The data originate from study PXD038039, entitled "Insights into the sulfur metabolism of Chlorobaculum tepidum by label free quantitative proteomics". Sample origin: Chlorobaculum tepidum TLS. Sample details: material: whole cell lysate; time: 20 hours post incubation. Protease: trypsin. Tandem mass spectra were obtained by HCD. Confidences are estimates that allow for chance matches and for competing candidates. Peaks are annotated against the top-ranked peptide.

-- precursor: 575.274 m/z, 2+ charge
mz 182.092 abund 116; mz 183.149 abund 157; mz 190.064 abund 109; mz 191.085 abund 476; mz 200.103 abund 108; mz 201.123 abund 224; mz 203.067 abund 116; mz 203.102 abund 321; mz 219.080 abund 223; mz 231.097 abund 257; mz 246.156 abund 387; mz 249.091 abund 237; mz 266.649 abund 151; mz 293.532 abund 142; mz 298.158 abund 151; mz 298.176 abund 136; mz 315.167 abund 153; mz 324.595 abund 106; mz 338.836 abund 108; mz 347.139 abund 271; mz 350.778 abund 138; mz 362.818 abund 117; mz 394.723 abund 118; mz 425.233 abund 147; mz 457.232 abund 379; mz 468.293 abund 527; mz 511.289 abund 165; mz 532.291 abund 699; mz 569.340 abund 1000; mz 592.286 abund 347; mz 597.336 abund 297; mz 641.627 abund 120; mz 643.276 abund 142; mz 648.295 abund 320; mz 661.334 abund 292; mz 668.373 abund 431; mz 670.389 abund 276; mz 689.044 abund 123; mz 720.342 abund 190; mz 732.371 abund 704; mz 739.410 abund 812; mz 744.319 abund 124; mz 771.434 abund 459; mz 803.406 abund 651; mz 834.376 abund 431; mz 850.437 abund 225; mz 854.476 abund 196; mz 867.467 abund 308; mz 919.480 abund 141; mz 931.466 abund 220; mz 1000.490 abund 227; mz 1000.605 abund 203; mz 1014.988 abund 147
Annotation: 532.29 [y4] | 661.33 [y5 +E] | 732.37 [y6 +A] | 803.41 [y7 +A] | 931.47 [y8 +Q] | 219.08 [b2 +SM] | 347.14 [b3 +Q] | 468.29 [y4-CH4SO] | 597.34 [y5-CH4SO] | 668.37 [y6-CH4SO] | 739.41 [y7-CH4SO] | 867.47 [y8-CH4SO] | 457.23 [y8-H2O^2] | 191.09 [a2]
Best hit: SMQAAEPIM[+15.9949]R
Assignment confidence: 99%
Also possible: none in contention
PTMs: oxidation on M9 | Calculated monoisotopic mass: 1148.5318 Da | Intensity explained: 43% | Bond coverage: 5 of 9 | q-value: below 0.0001 | Protein match: Uncharacterized protein (CT2245, Q8KAB8) | Taxon: Chlorobaculum tepidum | Precursor neutral mass: 1148.533 Da | Residues the ladder does not order: S1-M2, P7-R10